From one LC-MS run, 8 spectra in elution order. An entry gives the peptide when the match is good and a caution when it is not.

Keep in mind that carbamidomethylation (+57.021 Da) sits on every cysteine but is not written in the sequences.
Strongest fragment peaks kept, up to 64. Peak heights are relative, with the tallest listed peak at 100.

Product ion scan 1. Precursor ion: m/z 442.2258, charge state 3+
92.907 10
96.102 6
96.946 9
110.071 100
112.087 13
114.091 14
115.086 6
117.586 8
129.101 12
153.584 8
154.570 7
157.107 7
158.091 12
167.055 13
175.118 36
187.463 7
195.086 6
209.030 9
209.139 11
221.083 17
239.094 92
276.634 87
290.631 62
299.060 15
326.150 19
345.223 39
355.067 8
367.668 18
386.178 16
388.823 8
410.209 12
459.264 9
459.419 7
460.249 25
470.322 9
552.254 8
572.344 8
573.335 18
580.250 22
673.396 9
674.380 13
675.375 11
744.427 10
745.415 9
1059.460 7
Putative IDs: {"RNDGHATIN[+0.9840]GLR": "99%"}
PTMs: deamidation on N9
Calculated monoisotopic mass: 1323.6644 Da
Protein: Outer membrane protein beta-barrel domain-containing protein (NITMOv2_0306, A0A0K2G798)
Ions assigned:
- y1, 175.118
- y3, 345.223
- y4, 460.249
- y5, 573.335
- y6, 674.380
- y7, 745.415
- b3, 386.178
- b5, 580.250
- b5++, 290.631
- b6++, 326.150
- y1-H2O, 157.107
- y1-NH3, 158.091
- b7-H2O++, 367.668
- int GH, 195.086
- imm. H, 110.071
- imm. R-NH3, 112.087

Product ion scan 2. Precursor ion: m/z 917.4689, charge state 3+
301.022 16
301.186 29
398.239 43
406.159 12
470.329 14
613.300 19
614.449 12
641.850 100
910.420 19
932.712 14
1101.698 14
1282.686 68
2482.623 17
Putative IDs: {"LHATVCDREAALEVAREIAAGDPAGR with an M+2 precursor": "25%", "something unlisted": "75%"}
Ions assigned:
- y13, 1282.686
- y13++, 641.850

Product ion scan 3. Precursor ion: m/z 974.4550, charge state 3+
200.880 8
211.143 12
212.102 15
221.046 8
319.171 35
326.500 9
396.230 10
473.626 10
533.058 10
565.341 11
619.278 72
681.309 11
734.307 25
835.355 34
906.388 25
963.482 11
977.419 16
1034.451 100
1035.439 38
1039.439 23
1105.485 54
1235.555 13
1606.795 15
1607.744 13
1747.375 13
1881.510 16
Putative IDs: {"NSEGDLAQHSPVGSLGGPIAGAATN[+0.9840]GQDGSR": "90%"}
PTMs: deamidation on N25
Calculated monoisotopic mass: 2920.3547 Da
Protein: Alginate export domain-containing protein (NITMOv2_4425, A0A0K2GIM6)
Ions assigned:
- y3, 319.171
- y6, 619.278
- y7, 734.307
- y8, 835.355
- y9, 906.388
- y10, 977.419
- y11, 1034.451
- y12, 1105.485
- b10, 1039.439
- b12, 1235.555
- b14-H2O++, 681.309
- int PI, 211.143
- int GGP, 212.102

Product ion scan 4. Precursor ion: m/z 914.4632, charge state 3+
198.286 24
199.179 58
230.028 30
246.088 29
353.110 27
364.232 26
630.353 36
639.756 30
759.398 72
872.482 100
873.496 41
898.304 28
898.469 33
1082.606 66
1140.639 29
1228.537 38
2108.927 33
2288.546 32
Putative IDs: {"IIGATAHYATEDLDEGPIIEQDVIR with an M+2 precursor": "60%", "something unlisted": "40%"}
Ions assigned:
- y5, 630.353
- y6, 759.398
- y7, 872.482
- y9, 1082.606
- b9, 898.469
- a2, 199.179

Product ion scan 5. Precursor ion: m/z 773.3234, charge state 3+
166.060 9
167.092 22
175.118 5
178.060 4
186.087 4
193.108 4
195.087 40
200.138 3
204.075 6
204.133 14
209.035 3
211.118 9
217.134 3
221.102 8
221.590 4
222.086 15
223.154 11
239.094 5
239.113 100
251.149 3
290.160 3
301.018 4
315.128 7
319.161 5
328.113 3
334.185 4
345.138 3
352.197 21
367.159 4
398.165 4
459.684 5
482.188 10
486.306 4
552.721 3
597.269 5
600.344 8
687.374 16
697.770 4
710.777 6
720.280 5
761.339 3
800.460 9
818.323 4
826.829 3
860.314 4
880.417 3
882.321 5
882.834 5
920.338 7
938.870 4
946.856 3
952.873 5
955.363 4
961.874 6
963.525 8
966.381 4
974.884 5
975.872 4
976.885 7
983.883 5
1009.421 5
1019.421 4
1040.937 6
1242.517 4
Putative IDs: {"THIGQEVDFTWTHMFMDGK plus a calcium ion in place of two protons (+37.947 Da), site not determined": "40%", "something unlisted": "60%"}
Ions assigned:
- y2, 204.133
- y3, 319.161
- y5, 597.269
- y13++, 826.829
- y16++, 983.883
- b2, 239.113
- b3, 352.197
- b8++, 459.684
- y13-NH3++, 818.323
- y14-NH3++, 882.834
- y15-NH3++, 946.856
- y16-H2O++, 974.884
- b2-H2O, 221.102
- b3-H2O, 334.185
- a2, 211.118
- int GQE, 315.128

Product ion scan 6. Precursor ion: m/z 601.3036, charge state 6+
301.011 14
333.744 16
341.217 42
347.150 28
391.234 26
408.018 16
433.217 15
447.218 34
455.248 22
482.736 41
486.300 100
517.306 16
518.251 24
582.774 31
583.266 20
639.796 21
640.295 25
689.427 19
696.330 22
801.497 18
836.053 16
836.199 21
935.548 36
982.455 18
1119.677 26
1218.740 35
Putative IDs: {"HAYHDVGLAAENLVLQATALGLASHQMAGYHVDK with an M+2 precursor": "55%", "something unlisted": "45%"}
Ions assigned:
- b8++, 447.218
- b9++, 482.736
- b10++, 518.251
- b11++, 582.774
- b12++, 639.796
- b13++, 696.330
- int VLQ, 341.217
- b12++ iso1, 640.295

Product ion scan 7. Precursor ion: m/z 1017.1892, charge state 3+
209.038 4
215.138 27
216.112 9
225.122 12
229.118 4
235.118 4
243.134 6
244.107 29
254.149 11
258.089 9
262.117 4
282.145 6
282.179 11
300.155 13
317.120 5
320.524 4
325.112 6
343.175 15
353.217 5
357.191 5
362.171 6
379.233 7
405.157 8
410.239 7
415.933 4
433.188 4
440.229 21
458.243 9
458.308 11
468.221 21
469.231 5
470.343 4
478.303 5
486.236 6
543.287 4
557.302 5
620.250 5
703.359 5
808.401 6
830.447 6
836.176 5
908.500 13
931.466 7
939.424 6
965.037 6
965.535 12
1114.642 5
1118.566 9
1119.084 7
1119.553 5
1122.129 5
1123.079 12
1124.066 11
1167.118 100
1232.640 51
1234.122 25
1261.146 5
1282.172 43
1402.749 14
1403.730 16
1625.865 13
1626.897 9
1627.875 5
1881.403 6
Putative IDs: {"EIGWVMPCFIGVTRPLFEETVELVAR with an M+1 precursor": "90%"}
PTMs: only the fixed ones
Calculated monoisotopic mass: 3047.5613 Da
Protein: Sirohydrochlorin cobaltochelatase (cbiX, A0A0K2GAX3)
Ions assigned:
- y4, 458.308
- y12, 1402.749
- y16++, 908.500
- y17++, 965.037
- y20++, 1167.118
- y21++, 1232.640
- y22++, 1282.172
- y24++, 1403.730
- b2, 243.134
- b3, 300.155
- b4, 486.236
- b2-H2O, 225.122
- b3-H2O, 282.145
- b4-H2O, 468.221
- a2, 215.138
- int GW-CO, 216.112
- int VE, 229.118
- int GW, 244.107
- int PC, 258.089
- int GWV, 343.175
- int IGW, 357.191
- int PCF, 405.157
- y17++ iso1, 965.535

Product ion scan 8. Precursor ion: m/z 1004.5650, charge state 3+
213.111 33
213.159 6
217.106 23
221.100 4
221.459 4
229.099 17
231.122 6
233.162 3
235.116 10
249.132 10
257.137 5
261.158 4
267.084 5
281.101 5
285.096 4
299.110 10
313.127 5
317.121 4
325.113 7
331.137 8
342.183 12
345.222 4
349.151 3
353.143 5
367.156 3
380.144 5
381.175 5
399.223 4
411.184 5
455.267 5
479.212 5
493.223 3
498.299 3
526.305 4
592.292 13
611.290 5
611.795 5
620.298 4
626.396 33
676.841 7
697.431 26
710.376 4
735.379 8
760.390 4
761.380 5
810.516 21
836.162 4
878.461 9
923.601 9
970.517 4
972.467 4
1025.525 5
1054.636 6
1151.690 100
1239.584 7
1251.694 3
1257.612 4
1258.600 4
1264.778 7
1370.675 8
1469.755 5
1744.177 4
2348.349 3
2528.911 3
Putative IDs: {"VLTDYPAPDPTSLVFLLPM[+15.9949]LLAPAILGR with an M+2 precursor": "65%", "VLTDYPAPDP[+15.9949]TSLVFLLPMLLAPAILGR with an M+2 precursor": "20%", "something unlisted": "15%"}
The peaks do not settle the modification site.
Protein: Uncharacterized protein (NITMOv2_0732, A0A0K2G884)
Ions assigned for the leading candidate:
- y3, 345.222
- y6, 626.396
- y7, 697.431
- y8, 810.516
- y9, 923.601
- b2, 213.159
- b5, 592.292
- b7, 760.390
- b9, 972.467
- b12, 1257.612
- b13, 1370.675
- b14, 1469.755
- b12-H2O, 1239.584
- int TDY, 380.144
- int PAPD, 381.175
- int PTSL, 399.223
- int PDPT, 411.184

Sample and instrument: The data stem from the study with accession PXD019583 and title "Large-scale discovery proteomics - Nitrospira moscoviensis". Source species: Nitrospira moscoviensis. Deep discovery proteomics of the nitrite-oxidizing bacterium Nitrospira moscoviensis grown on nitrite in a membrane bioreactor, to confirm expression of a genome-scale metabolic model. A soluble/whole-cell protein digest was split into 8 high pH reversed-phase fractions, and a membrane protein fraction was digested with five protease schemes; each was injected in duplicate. Sample details: run type: fraction series; strain: M-1; genome: NZ_CP011801.1; material: cells; medium: NOB mineral salts medium with nitrite; setting: membrane bioreactor, steady state; extract: soluble protein fraction, high pH reversed-phase fractionated; fraction: high pH fraction 8. Digestion of the proteins employed trypsin. Spectra from Q Exactive.